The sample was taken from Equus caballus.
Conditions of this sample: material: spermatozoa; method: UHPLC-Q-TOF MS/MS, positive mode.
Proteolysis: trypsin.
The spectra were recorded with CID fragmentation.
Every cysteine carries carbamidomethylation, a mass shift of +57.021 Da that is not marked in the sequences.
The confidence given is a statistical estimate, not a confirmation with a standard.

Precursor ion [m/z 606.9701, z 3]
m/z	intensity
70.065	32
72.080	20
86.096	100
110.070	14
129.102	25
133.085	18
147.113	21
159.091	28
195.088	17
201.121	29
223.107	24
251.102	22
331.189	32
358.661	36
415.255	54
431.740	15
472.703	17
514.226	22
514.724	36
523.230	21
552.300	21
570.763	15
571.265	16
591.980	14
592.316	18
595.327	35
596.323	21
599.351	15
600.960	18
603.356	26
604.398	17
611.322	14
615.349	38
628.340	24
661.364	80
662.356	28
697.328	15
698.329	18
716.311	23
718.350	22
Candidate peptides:
#1 HGPGHETPMTIPELFR - fairly confident, 90%
Calculated mass: 1817.8883 Da; Explained intensity: 44%; Bonds covered: 5 of 15; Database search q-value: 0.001; Species: Equus caballus; Observed mass: 1817.888 Da; Order taken from the database: H1-G2, P3-T7, P8-M9, P12-R16
What each peak is: 70.065 is immonium P, 86.096 is immonium L/I, 110.070 is immonium H, 195.088 is b2, 331.189 is y5^2+, 358.661 is b7^2+, 472.703 is b9^2+, 514.226 is b10-H2O^2+, 523.230 is b10^2+, 552.300 is y9^2+, 570.763 is b11-H2O^2+, 571.265 is b11-H2O^2+ M+1, 600.960 is parent-H2O^3+, 661.364 is y5, 716.311 is b7